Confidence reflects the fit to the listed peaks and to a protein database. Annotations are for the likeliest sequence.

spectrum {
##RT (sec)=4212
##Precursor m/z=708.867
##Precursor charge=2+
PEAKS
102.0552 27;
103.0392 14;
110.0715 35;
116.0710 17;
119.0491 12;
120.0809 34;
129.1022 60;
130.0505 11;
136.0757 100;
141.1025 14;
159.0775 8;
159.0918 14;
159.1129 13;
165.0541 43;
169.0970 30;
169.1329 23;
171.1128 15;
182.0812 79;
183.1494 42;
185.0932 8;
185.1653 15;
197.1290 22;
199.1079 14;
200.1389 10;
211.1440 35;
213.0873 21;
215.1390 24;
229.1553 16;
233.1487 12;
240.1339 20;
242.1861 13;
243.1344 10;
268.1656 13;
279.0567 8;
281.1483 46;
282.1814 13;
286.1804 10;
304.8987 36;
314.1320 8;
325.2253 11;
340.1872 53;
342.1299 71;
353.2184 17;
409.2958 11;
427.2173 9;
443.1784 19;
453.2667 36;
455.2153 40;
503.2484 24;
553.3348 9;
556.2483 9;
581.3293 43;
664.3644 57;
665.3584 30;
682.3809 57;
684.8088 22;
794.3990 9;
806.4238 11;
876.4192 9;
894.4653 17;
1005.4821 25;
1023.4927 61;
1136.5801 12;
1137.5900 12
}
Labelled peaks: Imm-E = 102.06; Imm-Y = 136.08; int. TP-28 = 171.11; y1 = 182.08; a2 = 183.15; int. PD-28 = 185.09; int. TP = 199.11; b2 = 211.14; int. PD = 213.09; int. IE-28 = 215.14; int. IE = 243.13; y2 = 281.15; int. TPD = 314.13; b3 = 340.19; int. PDE = 342.13; int. TPDE = 443.18; b4 = 453.27; int. PDEL = 455.22; a5 = 553.33; b5 = 581.33; b6-18 = 664.36; b6-17 = 665.36; b6 = 682.38; b8 = 894.47; b9-18 = 1005.48; b9 = 1023.49; b10 = 1136.58; b10 M+1 = 1137.59
Best hit: PIELQTPDELVY
Probability correct: 0.99
Other candidates: none
Modified residues: none | Elemental formula: C65H101N13O22 | Theoretical neutral mass: 1415.7184 Da | Intensity explained: 60% | From protein: Farnesoic acid O-methyl transferase domain-containing protein (HERILL_LOCUS2015, A0A7R8UDG6) | Organism: Hermetia illucens

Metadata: organism=Hermetia illucens. Sample details: material: whole larvae; time: fifth-instar larvae, 24 h after challenge; treatment: untreated control; extract: 8 M urea lysate, ultrafiltration filtrate (peptides). The peptides were analyzed without enzymatic digestion. Spectra were acquired by HCD fragmentation; the instrument was Q Exactive HF-X.